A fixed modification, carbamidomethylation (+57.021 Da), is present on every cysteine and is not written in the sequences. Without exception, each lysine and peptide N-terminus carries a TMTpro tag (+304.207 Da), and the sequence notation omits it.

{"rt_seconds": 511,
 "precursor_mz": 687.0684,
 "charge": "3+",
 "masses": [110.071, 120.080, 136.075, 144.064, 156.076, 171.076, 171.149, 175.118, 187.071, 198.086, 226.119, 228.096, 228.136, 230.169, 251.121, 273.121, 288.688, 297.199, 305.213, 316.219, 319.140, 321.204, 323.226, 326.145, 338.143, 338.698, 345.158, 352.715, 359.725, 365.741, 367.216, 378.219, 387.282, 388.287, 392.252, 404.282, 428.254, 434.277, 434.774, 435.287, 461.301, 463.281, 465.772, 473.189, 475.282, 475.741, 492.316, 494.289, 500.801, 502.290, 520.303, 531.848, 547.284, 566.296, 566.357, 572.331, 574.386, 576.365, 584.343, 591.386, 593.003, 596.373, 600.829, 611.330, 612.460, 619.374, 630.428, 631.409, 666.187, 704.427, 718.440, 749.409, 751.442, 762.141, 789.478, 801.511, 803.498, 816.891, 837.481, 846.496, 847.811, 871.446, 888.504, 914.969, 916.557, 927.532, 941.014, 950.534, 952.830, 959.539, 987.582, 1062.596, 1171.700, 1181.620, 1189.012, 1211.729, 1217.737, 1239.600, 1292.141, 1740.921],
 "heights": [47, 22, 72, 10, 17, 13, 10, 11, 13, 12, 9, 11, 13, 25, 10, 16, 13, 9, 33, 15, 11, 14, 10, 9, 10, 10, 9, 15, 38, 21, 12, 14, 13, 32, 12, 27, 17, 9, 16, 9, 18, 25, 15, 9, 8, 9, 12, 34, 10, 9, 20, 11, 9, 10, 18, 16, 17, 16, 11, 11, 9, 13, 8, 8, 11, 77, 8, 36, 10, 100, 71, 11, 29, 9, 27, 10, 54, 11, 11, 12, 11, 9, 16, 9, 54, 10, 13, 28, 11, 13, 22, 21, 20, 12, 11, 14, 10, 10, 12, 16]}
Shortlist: {"VVAGVAN(+0.98)ALAHKYH": "99%"}
Elemental formula: C82[13C]14H153N21[15N]4O24 | Share of listed intensity explained: 25% | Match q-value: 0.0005 | Neutral mass: 2058.183 Da | Stretches of unproven order: V2-A3, V5-A6
Peak assignments:
156.076,y1 +H
319.140,y2 +Y
751.442,y3 +K
888.504,y4 +H
959.539,y5 +A
572.331,y7^2 +AL
404.282,b1 +V
574.386,b3 +VA
631.409,b4 +G
801.511,b6 +VA
916.557,b7 +N(+0.98)
987.582,b8 +A
1171.700,b10 +LA
228.136,int VAG
110.071,immonium H
136.075,immonium Y
305.213,tag ion

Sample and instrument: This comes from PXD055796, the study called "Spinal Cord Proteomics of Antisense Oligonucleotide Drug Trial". Biological source: Homo sapiens. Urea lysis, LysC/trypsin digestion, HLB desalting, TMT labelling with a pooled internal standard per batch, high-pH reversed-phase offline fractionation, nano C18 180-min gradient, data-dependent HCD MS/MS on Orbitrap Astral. Recorded for this sample: run type: fraction series; material: spinal cord tissue; extract: high-pH reversed-phase peptide fraction; fraction: 23. The digestion used trypsin. Fragmentation by HCD; spectra measured on Orbitrap Astral.